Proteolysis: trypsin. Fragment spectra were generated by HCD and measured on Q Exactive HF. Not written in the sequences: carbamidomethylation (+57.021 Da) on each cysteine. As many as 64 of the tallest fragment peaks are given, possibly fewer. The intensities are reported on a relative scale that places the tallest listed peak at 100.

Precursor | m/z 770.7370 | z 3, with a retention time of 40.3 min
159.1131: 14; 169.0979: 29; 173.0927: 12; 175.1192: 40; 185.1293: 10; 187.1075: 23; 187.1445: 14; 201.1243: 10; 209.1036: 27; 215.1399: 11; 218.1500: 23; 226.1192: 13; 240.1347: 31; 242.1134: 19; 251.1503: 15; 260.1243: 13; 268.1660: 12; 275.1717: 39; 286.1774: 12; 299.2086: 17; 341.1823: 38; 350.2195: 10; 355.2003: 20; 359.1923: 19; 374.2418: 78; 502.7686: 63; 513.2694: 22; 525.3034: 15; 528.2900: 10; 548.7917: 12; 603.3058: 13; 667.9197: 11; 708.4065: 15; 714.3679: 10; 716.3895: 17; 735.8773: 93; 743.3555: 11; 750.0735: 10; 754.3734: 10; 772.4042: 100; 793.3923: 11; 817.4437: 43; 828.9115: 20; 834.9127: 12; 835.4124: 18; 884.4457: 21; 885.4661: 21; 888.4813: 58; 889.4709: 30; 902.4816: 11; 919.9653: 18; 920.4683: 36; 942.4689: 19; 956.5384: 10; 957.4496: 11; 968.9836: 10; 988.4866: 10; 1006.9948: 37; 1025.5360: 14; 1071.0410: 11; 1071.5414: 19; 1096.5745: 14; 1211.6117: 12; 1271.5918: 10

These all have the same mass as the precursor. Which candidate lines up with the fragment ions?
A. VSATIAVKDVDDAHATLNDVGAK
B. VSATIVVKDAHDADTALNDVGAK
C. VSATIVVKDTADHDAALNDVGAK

Candidate A, VSATIAVKDVDDAHATLNDVGAK. Matching b and y ions: 18 for A, 10 for B and 9 for C.

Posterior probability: 99%
Peak annotations: 159.11 (a2), 169.10 (b2-H2O), 173.09 (int AT), 185.13 (int IA), 187.11 (b2), 187.14 (int TI-CO), 201.12 (y2-NH3), 209.10 (int AH), 215.14 (int TI), 218.15 (y2), 240.13 (b3-H2O), 242.11 (int SAT-H2O), 260.12 (int SAT), 268.17 (int ATI-H2O), 275.17 (y3), 286.18 (int ATI), 299.21 (int AVK), 341.18 (b4-H2O), 359.19 (b4), 374.24 (y4), 513.27 (y10++), 525.30 (b6-H2O), 548.79 (y11++), 603.31 (y6), 716.39 (y7), 817.44 (y8), 834.91 (y16++), 835.41 (y16++ 13C), 884.45 (y17++), 888.48 (y9), 919.97 (y18++), 920.47 (y18++ 13C), 968.98 (b19++), 1025.54 (y10), 1096.57 (y11), 1211.61 (y12)